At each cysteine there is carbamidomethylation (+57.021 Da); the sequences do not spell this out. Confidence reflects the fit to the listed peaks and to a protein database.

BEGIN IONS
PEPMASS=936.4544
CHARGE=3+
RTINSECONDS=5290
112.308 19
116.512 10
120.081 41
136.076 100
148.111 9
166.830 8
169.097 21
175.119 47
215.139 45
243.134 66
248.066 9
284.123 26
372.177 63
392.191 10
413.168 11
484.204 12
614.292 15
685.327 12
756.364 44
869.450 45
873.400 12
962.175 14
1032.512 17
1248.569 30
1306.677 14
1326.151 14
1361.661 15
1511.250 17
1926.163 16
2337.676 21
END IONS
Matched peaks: y1 at 175.119; y4 at 614.292; y5 at 685.327; y6 at 756.364; y7 at 869.450; y8 at 1032.512; y10 at 1248.569; y11 at 1361.661; b2 at 243.134; b3 at 372.177; a2 at 215.139; int PA at 169.097; int PGE at 284.123; int PGEE at 413.168; int PGEEA at 484.204; imm(F) at 120.081; imm(Y) at 136.076
Leading candidate: LEEIPGEEAFPAYLESYIAAFYER
Assignment confidence: fairly confident
Modifications: none
Monoisotopic mass: 2806.3378 Da
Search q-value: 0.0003
Precursor neutral mass: 2806.341 Da
Order taken from the database: L1-E2, I4-Y13, E15-S16, F21-E23

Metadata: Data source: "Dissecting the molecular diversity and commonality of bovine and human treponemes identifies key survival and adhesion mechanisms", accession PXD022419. Sample conditions: organism: Treponema pedis; material: cell pellet. Proteins were subjected to digestion with trypsin. Recorded on Q Exactive.